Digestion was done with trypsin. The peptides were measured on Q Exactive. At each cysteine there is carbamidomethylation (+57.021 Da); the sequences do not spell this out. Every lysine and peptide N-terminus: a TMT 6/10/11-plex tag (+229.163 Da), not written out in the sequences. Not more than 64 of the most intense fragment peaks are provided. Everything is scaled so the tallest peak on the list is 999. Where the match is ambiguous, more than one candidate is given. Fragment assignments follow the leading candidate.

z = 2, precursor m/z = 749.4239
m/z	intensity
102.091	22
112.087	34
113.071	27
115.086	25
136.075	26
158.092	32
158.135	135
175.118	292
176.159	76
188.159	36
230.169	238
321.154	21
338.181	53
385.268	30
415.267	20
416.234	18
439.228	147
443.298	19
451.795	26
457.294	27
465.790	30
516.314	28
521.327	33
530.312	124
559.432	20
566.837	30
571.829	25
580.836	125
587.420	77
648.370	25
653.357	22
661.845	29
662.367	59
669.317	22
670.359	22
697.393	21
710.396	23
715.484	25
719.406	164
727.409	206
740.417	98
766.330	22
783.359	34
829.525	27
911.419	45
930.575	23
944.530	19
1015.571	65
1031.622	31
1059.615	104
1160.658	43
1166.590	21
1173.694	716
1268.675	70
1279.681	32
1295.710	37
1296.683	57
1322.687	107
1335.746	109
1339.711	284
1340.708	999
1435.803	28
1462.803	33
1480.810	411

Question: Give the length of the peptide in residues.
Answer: Residue count: 8.

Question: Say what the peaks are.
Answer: 175.12 -> y1 | 230.17 -> whole tag | 439.23 -> y3 | 580.84 -> b6^2 | 530.31 -> b5^2 | 1059.62 -> b5 | 740.42 -> precursor-H2O^2 | 587.42 -> b1 | 662.37 -> b7^2 | 338.18 -> y2 | 911.42 -> y7 | 1160.66 -> b6 | 783.36 -> y6 | 112.09 -> Imm-R-NH3 | 158.09 -> y1-NH3 | 1031.62 -> a5 | 465.79 -> b4^2 | 829.53 -> b3 | 136.08 -> Imm-Y | 571.83 -> b6-H2O^2 | 715.48 -> b2 | 930.58 -> b4 | 653.36 -> b7-H2O^2 | 766.33 -> y6-NH3 | 669.32 -> y5 | 321.15 -> y2-NH3 | 559.43 -> a1

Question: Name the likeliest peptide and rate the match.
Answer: KQNTETYR [secure, 99%]

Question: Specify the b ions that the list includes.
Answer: b1, b2, b3, b4, b5, b6 and b7.

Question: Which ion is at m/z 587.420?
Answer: Peak m/z 587.420 -> b1: the first residue (K), charge 1+.